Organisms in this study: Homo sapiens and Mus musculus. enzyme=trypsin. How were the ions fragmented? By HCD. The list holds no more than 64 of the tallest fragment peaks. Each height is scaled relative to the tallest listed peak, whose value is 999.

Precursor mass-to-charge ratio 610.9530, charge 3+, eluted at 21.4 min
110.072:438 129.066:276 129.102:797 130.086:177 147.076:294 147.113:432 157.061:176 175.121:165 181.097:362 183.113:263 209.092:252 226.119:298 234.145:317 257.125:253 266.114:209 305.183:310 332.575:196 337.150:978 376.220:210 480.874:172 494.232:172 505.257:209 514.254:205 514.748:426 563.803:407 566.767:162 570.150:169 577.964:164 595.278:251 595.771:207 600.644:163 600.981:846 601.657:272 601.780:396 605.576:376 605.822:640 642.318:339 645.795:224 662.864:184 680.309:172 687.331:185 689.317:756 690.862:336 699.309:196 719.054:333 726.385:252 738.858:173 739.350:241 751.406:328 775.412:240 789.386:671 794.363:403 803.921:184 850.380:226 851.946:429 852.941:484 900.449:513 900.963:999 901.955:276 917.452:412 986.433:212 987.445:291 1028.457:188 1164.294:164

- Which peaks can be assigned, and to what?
  immonium H 110.072; y1-H2O 129.102; y1-NH3 130.086; y1 147.113; b2-H2O 209.092; y3 305.183; b3-H2O 337.150; y8²⁺ 494.232; y10²⁺ 595.278; b6 642.318; y11²⁺ 645.795; y12-H2O²⁺ 680.309; y6 687.331; y12²⁺ 689.317; y13²⁺ 738.858; y14-NH3²⁺ 794.363; y7 850.380; y8 987.445

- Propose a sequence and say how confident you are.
  EPQVSTTTHYNHMGTK (0.99)

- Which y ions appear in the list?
  y1, y3, y6, y7, y8, y10, y11, y12 and y13.

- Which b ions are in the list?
  b6.

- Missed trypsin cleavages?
  No.

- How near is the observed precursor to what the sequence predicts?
  Computed m/z 610.9528, giving +0.3 ppm error.